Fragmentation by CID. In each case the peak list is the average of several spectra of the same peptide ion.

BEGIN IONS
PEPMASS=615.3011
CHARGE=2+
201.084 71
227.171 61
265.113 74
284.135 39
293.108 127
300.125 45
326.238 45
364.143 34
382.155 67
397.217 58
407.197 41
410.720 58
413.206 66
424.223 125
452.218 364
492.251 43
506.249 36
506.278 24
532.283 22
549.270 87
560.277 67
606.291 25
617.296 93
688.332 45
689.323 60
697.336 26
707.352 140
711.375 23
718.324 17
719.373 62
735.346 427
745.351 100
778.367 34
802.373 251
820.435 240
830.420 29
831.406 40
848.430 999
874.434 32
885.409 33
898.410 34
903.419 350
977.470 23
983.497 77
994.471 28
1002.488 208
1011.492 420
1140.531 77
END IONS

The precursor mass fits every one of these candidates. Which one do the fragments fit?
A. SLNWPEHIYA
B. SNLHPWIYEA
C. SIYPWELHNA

SNLHPWIYEA, listed as B.

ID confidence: 0.99
Peaks accounted for:
y3	382.155
y6	778.367
b4	452.218
b5	549.270
b6	735.346
b7	848.430
b8	1011.492
b8^2+	506.249
b9	1140.531
y2-18	201.084
y3-18	364.143
b6-17	718.324
b7-18	830.420
b7-17	831.406
b8-17	994.471
a4	424.223
a6	707.352
a7	820.435
a8	983.497
p-18^2+	606.291
internal YE-28	265.113
internal PW	284.135
internal YE	293.108
internal PWI	397.217
internal PWIY	560.277
internal PWIYE	689.323